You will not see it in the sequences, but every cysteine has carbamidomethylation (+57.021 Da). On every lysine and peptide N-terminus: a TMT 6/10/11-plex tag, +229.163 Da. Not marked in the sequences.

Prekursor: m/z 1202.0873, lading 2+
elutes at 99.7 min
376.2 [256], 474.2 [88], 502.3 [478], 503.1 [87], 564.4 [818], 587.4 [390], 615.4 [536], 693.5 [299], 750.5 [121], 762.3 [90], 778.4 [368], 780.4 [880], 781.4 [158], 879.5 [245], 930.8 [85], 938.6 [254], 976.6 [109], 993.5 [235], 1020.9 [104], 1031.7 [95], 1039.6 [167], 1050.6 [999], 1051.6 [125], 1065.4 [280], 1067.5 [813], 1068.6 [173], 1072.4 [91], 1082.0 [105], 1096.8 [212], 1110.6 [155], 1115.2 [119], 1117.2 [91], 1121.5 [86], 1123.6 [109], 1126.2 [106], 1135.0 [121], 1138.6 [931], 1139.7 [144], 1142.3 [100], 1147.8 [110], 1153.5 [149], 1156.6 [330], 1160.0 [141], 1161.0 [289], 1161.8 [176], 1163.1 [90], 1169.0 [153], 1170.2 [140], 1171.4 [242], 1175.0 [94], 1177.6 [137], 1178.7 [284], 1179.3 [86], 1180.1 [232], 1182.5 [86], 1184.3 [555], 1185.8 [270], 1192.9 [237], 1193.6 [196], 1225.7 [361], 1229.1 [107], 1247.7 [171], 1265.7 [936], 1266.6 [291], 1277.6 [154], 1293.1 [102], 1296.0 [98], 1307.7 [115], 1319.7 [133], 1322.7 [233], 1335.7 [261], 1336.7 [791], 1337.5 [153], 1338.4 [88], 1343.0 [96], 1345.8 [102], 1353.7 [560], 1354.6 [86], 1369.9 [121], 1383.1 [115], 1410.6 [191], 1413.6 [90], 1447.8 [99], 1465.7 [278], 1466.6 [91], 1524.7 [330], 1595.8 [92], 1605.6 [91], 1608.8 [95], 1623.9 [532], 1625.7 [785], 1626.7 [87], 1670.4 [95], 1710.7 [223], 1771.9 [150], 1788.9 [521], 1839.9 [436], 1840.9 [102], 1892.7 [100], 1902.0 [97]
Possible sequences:
- GTNIYCEASQGNVSEGMK | firm
Mods: only the fixed ones
Calculated mass: 2402.1612 Da
Error: -0.5 ppm
Matched intensity: 69%
Cleavages seen: 14 of 17
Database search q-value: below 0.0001
Observed mass: 2402.160 Da
Order not shown by the fragments: G1-N3, G16-M17
Fragment annotation: y(1) 376.2, b(3) 502.3, b(3)+i 503.1, y(3) 564.4, a(4) 587.4, b(4) 615.4, y(4) 693.5, a(5) 750.5, b(5) 778.4, y(5) 780.4, y(5)+i 781.4, y(6) 879.5, b(6) 938.6, y(7)-17 976.6, y(7) 993.5, a(7) 1039.6, y(8) 1050.6, y(8)+i 1051.6, b(7) 1067.5, b(7)+i 1068.6, a(8) 1110.6, b(8)-17 1121.5, b(8) 1138.6, b(8)+i 1139.7, y(9) 1178.7, b(9) 1225.7, y(10)-18 1247.7, y(10) 1265.7, y(10)+i 1266.6, y(11)-17 1319.7, b(10)-18 1335.7, y(11) 1336.7, y(11)+i 1337.5, b(10) 1353.7, b(10)+i 1354.6, b(11) 1410.6, y(12)-18 1447.8, y(12) 1465.7, y(12)+i 1466.6, b(12) 1524.7, a(13) 1595.8, b(13) 1623.9, y(13) 1625.7, y(13)+i 1626.7, b(14) 1710.7, y(14) 1788.9, b(15) 1839.9, b(15)+i 1840.9, y(15) 1902.0

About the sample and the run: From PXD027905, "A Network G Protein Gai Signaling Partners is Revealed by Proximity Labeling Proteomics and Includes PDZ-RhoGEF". The sample was sourced from Homo sapiens. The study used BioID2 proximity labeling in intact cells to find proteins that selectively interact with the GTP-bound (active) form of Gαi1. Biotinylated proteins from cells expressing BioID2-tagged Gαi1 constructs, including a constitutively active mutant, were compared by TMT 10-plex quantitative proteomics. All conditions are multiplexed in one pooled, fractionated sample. Protein cleavage by trypsin. Instrument used: Orbitrap Fusion. Fragmentation used: CID. Fragments were measured at unit resolution, so match them within 0.5 m/z.